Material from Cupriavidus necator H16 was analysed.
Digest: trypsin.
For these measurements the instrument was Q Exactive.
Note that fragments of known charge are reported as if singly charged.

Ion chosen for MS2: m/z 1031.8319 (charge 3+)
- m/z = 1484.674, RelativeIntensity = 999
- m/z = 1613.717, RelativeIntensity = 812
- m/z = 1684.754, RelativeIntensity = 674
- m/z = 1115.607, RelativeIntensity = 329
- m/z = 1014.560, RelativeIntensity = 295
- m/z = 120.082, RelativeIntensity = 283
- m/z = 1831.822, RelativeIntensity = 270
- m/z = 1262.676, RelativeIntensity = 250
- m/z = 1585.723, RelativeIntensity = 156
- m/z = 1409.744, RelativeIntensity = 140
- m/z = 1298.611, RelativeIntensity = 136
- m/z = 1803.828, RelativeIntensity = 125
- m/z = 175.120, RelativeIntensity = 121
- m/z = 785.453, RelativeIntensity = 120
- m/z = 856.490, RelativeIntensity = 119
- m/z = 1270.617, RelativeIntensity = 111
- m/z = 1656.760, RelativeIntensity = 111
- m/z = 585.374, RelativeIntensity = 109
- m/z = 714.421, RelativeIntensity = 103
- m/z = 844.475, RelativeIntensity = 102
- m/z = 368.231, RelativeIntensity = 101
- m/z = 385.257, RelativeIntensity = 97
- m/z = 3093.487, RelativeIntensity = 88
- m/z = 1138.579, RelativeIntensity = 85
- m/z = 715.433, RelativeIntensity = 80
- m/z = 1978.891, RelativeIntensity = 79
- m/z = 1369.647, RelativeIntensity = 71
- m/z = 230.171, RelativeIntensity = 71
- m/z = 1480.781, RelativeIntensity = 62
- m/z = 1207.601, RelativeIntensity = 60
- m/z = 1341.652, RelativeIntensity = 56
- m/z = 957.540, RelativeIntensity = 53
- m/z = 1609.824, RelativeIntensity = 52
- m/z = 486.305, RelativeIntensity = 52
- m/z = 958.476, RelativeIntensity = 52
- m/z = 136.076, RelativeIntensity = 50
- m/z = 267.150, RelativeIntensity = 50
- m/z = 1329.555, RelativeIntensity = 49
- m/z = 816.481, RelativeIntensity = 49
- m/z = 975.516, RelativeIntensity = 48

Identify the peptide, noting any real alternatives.
(+229.16)-ITRDEMYC(+57.02)ADEAFFTGTAAEVTPIR (prob. 0.99)

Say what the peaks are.
175.120,y1
385.257,y3
486.305,y4
585.374,y5
714.421,y6
785.453,y7
856.490,y8
957.540,y9
1014.560,y10
1115.607,y11
1262.676,y12
1409.744,y13
1480.781,y14
1609.824,y15
715.433,b4
844.475,b5
975.516,b6
1138.579,b7
1298.611,b8
1369.647,b9
1484.674,b10
1613.717,b11
1684.754,b12
1831.822,b13
1978.891,b14
368.231,y3-NH3
816.481,a5
1270.617,a8
1341.652,a9
1585.723,a11
1656.760,a12
1803.828,a13
3093.487,prec
120.082,imm. F
136.076,imm. Y
230.171,tag ion